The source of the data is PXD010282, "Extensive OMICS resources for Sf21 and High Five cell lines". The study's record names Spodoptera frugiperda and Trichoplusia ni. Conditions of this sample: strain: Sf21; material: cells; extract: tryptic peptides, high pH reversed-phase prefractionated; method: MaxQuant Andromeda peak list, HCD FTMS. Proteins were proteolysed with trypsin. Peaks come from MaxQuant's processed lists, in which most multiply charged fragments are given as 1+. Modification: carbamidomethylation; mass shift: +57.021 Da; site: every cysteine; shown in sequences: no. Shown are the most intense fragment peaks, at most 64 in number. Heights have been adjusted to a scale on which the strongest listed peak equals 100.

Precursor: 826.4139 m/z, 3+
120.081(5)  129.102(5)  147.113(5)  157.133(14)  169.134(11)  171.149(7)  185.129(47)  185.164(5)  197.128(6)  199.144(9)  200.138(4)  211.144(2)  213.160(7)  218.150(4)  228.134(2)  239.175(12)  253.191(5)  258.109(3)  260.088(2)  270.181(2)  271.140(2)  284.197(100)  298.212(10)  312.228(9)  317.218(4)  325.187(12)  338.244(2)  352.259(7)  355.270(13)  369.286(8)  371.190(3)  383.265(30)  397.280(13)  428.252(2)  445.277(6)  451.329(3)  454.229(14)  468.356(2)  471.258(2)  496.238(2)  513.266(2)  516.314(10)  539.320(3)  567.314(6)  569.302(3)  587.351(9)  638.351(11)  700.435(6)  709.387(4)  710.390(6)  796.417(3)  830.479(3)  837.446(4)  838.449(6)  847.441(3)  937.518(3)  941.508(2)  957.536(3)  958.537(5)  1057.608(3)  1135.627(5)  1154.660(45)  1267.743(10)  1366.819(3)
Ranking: {"NIKDPDLISGDFDSITDEILEK": "low"}
Precursor neutral mass: 2476.220 Da
Assigned peaks:
120.081(5)(F immonium)  129.102(5)(y1-H2O)  147.113(5)(y1)  157.133(14)(unknown)  169.134(11)(unknown)  171.149(7)(unknown)  185.129(47)(unknown)  185.164(5)(unknown)  197.128(6)(unknown)  199.144(9)(unknown)  200.138(4)(a2)  211.144(2)(unknown)  213.160(7)(unknown)  218.150(4)(unknown)  228.134(2)(b2)  239.175(12)(unknown)  253.191(5)(unknown)  258.109(3)(unknown)  260.088(2)(unknown)  270.181(2)(unknown)  271.140(2)(unknown)  284.197(100)(unknown)  298.212(10)(unknown)  312.228(9)(unknown)  317.218(4)(unknown)  325.187(12)(unknown)  338.244(2)(unknown)  352.259(7)(unknown)  355.270(13)(unknown)  369.286(8)(unknown)  371.190(3)(unknown)  383.265(30)(unknown)  397.280(13)(unknown)  428.252(2)(unknown)  445.277(6)(unknown)  451.329(3)(unknown)  454.229(14)(b4-NH3)  468.356(2)(unknown)  471.258(2)(b4)  496.238(2)(unknown)  513.266(2)(unknown)  516.314(10)(unknown)  539.320(3)(unknown)  567.314(6)(unknown)  569.302(3)(unknown)  587.351(9)(unknown)  638.351(11)(unknown)  700.435(6)(unknown)  709.387(4)(unknown)  710.390(6)(unknown)  796.417(3)(b7)  830.479(3)(unknown)  837.446(4)(unknown)  838.449(6)(unknown)  847.441(3)(y7)  937.518(3)(unknown)  941.508(2)(unknown)  957.536(3)(unknown)  958.537(5)(unknown)  1057.608(3)(unknown)  1135.627(5)(unknown)  1154.660(45)(unknown)  1267.743(10)(unknown)  1366.819(3)(unknown)